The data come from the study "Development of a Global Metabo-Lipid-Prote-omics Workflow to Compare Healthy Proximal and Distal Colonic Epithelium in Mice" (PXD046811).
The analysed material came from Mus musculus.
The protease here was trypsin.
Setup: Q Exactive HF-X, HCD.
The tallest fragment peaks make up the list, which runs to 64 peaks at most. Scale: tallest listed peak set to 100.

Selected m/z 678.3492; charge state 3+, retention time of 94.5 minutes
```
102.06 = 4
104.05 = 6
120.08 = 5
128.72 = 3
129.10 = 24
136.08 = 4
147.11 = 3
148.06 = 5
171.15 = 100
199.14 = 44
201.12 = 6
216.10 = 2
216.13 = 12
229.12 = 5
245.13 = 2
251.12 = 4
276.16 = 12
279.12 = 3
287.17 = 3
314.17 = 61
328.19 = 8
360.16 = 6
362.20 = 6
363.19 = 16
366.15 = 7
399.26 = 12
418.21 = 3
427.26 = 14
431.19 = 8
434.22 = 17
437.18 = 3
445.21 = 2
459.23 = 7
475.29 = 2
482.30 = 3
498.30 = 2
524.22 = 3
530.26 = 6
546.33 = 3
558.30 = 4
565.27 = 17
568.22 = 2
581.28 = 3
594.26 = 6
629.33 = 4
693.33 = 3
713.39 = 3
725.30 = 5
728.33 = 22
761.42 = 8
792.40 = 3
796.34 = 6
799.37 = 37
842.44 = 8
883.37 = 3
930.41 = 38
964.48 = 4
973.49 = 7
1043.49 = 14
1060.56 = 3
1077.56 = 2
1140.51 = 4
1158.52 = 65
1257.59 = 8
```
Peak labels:
  147.11 y1
  362.20 y3
  475.29 y4
  546.33 y5
  761.42 y7
  1060.56 y10
  498.30 b4
  713.39 b6
  842.44 b7
  973.49 b8
  129.10 y1-H2O
  102.06 Imm-E
  104.05 Imm-M
Best match: LRDISQEMEGLSQALSQK (confidence 0.90)
PTMs: none; Molecular formula: C84H145N25O31S; Calculated monoisotopic mass: 2032.0259 Da; Precursor mass error: -0.1 ppm; Share of listed intensity explained: 11%; Backbone bonds with an ion: 9 of 17; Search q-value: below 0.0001; Protein: Golgb1 protein (Golgb1, B2RWW2); Residues: 855-872; Protein's organism: Mus musculus; Residues whose order the peaks leave open: L1-I4, S5-Q6, E9-L11, S12-Q13, S16-Q17
Likely co-fragmented peptide: VVDLMAYMASKE, charge 2, m/z 678.83; its peaks: y1 148.06, b2 199.14, y2 276.16, b3 314.17, y3 363.19, b4 427.26, y4 434.22, b5 558.30, y5 565.27, b6 629.33, y6 728.33, b7 792.40, y7 799.37, y8 930.41, y9 1043.49, y10 1158.52, y11 1257.59